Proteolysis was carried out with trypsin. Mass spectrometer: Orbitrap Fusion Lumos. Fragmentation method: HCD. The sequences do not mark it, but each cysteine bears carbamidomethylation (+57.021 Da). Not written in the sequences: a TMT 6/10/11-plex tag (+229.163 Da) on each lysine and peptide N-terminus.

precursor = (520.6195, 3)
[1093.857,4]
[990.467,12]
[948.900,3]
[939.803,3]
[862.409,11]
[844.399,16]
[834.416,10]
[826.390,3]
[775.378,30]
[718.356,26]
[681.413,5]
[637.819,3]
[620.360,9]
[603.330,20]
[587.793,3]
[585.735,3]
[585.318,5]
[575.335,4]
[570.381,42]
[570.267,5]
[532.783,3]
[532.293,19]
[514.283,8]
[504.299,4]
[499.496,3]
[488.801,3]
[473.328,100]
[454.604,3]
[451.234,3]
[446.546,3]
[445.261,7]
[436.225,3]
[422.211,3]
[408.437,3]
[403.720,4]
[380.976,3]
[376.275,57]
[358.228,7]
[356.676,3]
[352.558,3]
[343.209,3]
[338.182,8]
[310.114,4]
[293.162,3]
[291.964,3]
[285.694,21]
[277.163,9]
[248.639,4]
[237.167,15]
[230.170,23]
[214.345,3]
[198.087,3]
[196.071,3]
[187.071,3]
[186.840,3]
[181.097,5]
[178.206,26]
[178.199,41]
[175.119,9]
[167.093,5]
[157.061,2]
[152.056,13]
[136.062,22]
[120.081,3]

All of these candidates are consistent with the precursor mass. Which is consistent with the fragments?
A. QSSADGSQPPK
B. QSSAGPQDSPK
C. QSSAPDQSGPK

Candidate A.

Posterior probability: 99%
Ions assigned: 376.275 = y1+; 473.328 = y2+; 237.167 = y2++; 570.381 = y3+; 285.694 = y3++; 358.228 = b1+; 445.261 = b2+; 532.293 = b3+; 603.330 = b4+; 718.356 = b5+; 775.378 = b6+; 862.409 = b7+; 990.467 = b8+; 681.413 = y4-NH3+; 514.283 = b3-H2O+; 585.318 = b4-H2O+; 844.399 = b7-H2O+; 504.299 = a3+; 575.335 = a4+; 834.416 = a7+; 187.071 = internal AD; 230.170 = cleaved tag